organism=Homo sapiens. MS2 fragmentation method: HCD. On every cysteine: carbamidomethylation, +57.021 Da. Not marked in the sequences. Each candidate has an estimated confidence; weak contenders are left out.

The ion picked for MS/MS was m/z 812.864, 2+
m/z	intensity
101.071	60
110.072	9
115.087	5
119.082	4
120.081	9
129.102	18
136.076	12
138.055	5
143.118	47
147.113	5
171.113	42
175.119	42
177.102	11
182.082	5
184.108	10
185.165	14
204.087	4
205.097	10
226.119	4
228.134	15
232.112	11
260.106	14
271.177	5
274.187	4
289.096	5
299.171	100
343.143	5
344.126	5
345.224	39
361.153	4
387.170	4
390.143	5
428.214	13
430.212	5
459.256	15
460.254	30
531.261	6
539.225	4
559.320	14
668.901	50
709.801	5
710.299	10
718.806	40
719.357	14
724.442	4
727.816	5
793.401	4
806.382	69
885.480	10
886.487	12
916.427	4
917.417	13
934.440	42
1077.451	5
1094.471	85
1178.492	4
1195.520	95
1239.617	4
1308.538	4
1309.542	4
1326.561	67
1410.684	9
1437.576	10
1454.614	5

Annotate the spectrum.
y1 +R at 175.119, y2 +V at 274.187, y3 +A at 345.224, y4 +D at 460.254, y5 +V at 559.320, y6 +C at 719.357, y7 +S at 806.382, y8 +Q at 934.440, y9 +C at 1094.471, y10 +T at 1195.520, y11 +M at 1326.561, y12 +Q at 1454.614, y12 2+ at 727.816, b2 +AV at 171.113, b3 +Q at 299.171, b4 +M at 430.212, b5 +T at 531.261, y8-H2O at 916.427, y8-NH3 at 917.417, y9-NH3 at 1077.451, y9-NH3 2+ at 539.225, y10-NH3 at 1178.492, y11-H2O at 1308.538, y11-NH3 at 1309.542, y12-H2O 2+ at 718.806, a2 at 143.118, a3 at 271.177, int. VQ at 228.134, int. QM-CO at 232.112, int. QM at 260.106, int. CQ at 289.096, int. QMT-H2O at 343.143, int. QMT at 361.153, int. TCQ at 390.143, Imm-Q at 101.071

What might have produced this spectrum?
#1 AVQMTCQSCVDAVR 99%

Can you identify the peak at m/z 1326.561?
mz=1326.561; ion=y11; description=the last 11 residues (MTCQSCVDAVR), charge 1+

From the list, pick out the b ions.
b2, b3, b4 and b5.